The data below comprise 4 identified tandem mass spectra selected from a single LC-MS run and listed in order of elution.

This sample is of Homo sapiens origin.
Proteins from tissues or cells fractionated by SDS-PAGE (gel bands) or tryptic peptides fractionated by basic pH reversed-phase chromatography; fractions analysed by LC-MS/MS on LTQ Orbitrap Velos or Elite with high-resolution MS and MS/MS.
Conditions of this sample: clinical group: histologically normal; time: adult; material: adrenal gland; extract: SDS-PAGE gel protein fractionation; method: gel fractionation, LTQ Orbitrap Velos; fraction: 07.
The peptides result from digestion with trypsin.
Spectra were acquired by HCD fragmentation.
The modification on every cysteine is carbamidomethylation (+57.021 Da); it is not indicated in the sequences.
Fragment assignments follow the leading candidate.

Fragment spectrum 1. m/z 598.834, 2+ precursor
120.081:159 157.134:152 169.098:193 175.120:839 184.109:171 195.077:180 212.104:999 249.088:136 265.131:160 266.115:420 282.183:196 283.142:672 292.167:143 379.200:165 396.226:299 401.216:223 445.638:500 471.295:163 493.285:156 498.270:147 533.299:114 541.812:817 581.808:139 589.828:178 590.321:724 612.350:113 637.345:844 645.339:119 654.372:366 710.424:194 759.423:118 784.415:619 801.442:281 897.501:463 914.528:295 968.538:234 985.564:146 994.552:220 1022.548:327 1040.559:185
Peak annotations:
immonium F 120.081
internal PA 169.098
y(1) 175.120
a(2) 184.109
b(2)-NH3 195.077
b(2) 212.104
b(3)-H2O 265.131
b(3)-NH3 266.115
internal PAL 282.183
b(3) 283.142
b(4)-NH3 379.200
b(4) 396.226
y(3) 401.216
y(8)++ 493.285
y(9)-NH3++ 533.299
y(9)++ 541.812
parent-H2O++ 589.828
parent-NH3++ 590.321
y(5)-NH3 637.345
y(5) 654.372
y(6)-NH3 784.415
y(6) 801.442
y(7)-NH3 897.501
y(7) 914.528
y(8)-NH3 968.538
y(8) 985.564
a(9) 994.552
b(9) 1022.548
Call: NPALFPRPER
Estimated probability: 0.99
Intensity explained: 83%

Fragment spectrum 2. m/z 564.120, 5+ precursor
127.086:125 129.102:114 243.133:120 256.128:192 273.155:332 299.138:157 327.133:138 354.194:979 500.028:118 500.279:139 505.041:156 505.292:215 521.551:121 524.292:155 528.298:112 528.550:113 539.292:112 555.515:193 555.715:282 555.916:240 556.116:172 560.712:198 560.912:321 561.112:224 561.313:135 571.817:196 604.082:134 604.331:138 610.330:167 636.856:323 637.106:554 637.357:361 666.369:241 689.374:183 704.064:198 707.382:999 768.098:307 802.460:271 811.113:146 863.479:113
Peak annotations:
y(1)-H2O 129.102
internal IE 243.133
b(2)-NH3 256.128
b(2) 273.155
y(7)++ 354.194
y(5) 539.292
parent-NH3^5 560.712
parent-NH3^5 isotope 560.912
parent-NH3^5 2nd isotope 561.112
parent-NH3^5 3rd isotope 561.313
y(11)++ 571.817
y(6) 610.330
b(17)+++ 666.369
y(7)-H2O 689.374
b(18)+++ 704.064
y(7) 707.382
y(21)+++ 768.098
y(8)-H2O 802.460
y(22)+++ 811.113
Call: [Carbamyl]-TKIEGLDIHFIHVKPPQLPAGHTPK
Estimated probability: 0.90
Intensity explained: 57%

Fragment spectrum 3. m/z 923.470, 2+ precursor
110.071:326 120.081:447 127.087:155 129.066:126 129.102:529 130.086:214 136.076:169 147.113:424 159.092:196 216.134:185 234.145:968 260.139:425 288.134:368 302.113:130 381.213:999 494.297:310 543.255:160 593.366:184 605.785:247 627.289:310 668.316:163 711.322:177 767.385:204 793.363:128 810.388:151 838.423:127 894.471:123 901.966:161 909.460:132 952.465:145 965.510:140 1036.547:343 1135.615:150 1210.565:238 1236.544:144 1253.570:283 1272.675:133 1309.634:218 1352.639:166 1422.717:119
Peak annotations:
immonium H 110.071
immonium F 120.081
y(1)-H2O 129.102
y(1)-NH3 130.086
y(1) 147.113
immonium W 159.092
y(2)-H2O 216.134
y(2) 234.145
internal WD 302.113
y(3) 381.213
y(4) 494.297
y(5) 593.366
b(10)++ 627.289
b(11)-NH3++ 668.316
b(5) 711.322
b(6)-NH3 793.363
b(6) 810.388
y(7) 894.471
b(8) 952.465
y(8) 965.510
y(9) 1036.547
y(10) 1135.615
b(10)-NH3 1236.544
b(10) 1253.570
y(11) 1272.675
b(11) 1352.639
Call: [Carbamyl]-TWKDHVAAWDVIFSK
Estimated probability: 0.98
Intensity explained: 72%

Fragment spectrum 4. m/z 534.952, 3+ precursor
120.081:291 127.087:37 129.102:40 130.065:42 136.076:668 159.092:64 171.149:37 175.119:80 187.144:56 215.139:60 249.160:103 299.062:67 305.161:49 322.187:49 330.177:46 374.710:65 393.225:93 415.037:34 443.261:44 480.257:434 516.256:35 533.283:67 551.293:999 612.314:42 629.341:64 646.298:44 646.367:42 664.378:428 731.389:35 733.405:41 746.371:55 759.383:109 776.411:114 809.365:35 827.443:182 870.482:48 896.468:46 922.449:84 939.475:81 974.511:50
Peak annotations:
immonium F 120.081
a(1) 129.102
immonium Y 136.076
immonium W 159.092
y(1) 175.119
y(2)-NH3 305.161
y(2) 322.187
y(3) 393.225
b(4) 443.261
y(4) 480.257
y(5)-H2O 533.283
y(5) 551.293
b(5)-NH3 612.314
b(5) 629.341
y(6)-H2O 646.367
y(6) 664.378
b(6)-NH3 759.383
b(6) 776.411
y(7) 827.443
b(7)-NH3 922.449
b(7) 939.475
y(8) 974.511
Call: [Carbamyl]-ITGKWFYIASAFR
Estimated probability: 0.99
Intensity explained: 82%